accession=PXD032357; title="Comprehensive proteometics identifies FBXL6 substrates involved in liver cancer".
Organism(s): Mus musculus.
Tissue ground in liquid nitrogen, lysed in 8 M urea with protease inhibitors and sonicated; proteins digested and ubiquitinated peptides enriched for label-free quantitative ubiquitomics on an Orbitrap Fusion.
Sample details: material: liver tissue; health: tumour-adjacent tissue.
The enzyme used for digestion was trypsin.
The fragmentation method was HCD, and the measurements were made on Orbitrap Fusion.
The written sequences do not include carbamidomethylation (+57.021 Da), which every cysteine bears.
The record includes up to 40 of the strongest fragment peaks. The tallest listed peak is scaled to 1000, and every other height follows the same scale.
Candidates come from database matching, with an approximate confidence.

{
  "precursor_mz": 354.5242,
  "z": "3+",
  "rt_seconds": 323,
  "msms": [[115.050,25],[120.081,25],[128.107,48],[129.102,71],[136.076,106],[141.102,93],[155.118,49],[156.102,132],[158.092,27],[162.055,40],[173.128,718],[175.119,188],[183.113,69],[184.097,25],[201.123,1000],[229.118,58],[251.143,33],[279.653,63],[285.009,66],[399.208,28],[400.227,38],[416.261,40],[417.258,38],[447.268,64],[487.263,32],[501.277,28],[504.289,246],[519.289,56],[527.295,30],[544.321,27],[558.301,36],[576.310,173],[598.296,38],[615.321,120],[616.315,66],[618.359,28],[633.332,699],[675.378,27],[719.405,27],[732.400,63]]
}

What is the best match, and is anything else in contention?
DITVESK(+114.04)R
Probability: 0.99

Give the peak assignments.
a2 201.12, y4 633.33, y3 504.29, y1 175.12, y4-H2O 615.32, y5 732.40, b2 229.12, y2 417.26, y2-NH3 400.23, y3-NH3 487.26, y1-NH3 158.09

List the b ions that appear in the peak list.
b2.

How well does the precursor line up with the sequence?
The calculated m/z comes out at 354.5244, for an error of -0.5 ppm.